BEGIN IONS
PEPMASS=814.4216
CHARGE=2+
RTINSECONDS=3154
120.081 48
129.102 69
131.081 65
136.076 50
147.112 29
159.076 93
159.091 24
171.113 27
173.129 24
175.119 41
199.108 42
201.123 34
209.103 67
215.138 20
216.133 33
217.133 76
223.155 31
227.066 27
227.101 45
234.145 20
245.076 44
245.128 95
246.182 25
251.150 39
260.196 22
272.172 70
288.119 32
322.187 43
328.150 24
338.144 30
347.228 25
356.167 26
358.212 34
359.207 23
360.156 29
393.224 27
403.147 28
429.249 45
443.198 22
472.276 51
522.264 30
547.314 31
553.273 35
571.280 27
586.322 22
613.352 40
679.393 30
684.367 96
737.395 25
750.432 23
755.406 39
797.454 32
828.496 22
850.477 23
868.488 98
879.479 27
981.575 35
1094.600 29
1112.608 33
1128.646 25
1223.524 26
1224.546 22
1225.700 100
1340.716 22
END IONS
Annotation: 260.20 [y(2)], 347.23 [y(3)], 547.31 [y(5)], 684.37 [y(6)], 797.45 [y(7)], 868.49 [y(8)], 981.58 [y(9)], 1128.65 [y(10)], 1225.70 [y(11)], 613.35 [y(11)^2+], 1340.72 [y(12)], 159.08 [b(2)], 288.12 [b(3)], 403.15 [b(4)], 850.48 [y(8)-H2O], 131.08 [a(2)], 322.19 [internal AIH], 338.14 [internal HAE], 358.21 [internal PFI], 360.16 [internal DPF], 393.22 [internal AIHA], 429.25 [internal PFIA], 679.39 [internal PFIAIH], 120.08 [imm. F]
Sequences that fit:
1. SAEDPFIAIHAESKL (99%)
Calculated mass: 1626.8253 Da; Mass error: +2.0 ppm; Cleavages seen: 11 of 14; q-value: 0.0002; Order not fixed by the main ion series: S1-A2, A11-E12, K14-L15

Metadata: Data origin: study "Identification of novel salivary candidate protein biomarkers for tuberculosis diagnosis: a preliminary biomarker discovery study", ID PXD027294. Taxonomy: Homo sapiens. Salivary proteins methanol/chloroform precipitated, FASP trypsin digestion, C18 desalting; nanoLC C18 (60 min 6-40% acetonitrile gradient) on Q Exactive Orbitrap, top-10 data-dependent acquisition, positive mode. Conditions of this sample: material: saliva. Protease used: trypsin. Instrument and fragmentation method: Q Exactive, HCD.